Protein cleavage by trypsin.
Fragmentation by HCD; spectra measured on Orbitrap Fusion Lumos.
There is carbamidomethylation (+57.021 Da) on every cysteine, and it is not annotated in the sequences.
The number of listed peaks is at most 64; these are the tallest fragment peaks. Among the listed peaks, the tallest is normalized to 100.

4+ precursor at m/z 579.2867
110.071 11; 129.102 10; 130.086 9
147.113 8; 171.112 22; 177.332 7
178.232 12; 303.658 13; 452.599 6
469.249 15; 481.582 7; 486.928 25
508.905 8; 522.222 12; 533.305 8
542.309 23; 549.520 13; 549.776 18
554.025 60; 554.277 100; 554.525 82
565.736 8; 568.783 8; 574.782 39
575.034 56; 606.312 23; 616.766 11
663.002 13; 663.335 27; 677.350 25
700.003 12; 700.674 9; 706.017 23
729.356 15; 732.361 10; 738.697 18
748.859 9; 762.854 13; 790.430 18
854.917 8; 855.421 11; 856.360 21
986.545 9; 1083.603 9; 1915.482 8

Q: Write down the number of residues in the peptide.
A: A total of 20 residues.

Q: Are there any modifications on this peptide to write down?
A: No, none.

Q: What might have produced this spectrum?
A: TPECRPDCKSPPVIAHGQHK (very strong, 99%)

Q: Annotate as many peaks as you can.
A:
  554.277 y19^4 iso1
  554.525 y19^4 iso2
  554.025 y19^4
  575.034 precursor-17^4
  574.782 precursor-18^4
  663.335 y17^3 iso1
  486.928 y13^3
  677.350 y6
  542.309 y10^2
  706.017 y18^3
  606.312 y5
  171.112 a2
  856.360 b7
  790.430 y7
  469.249 y4
  303.658 y5^2
  762.854 b13^2
  663.002 y17^3
  110.071 imm. H
  855.421 b15^2 iso1
  129.102 y1-18
  130.086 y1-17
  1083.603 y10
  986.545 y9
  854.917 b15^2
  508.905 b13^3
  147.113 y1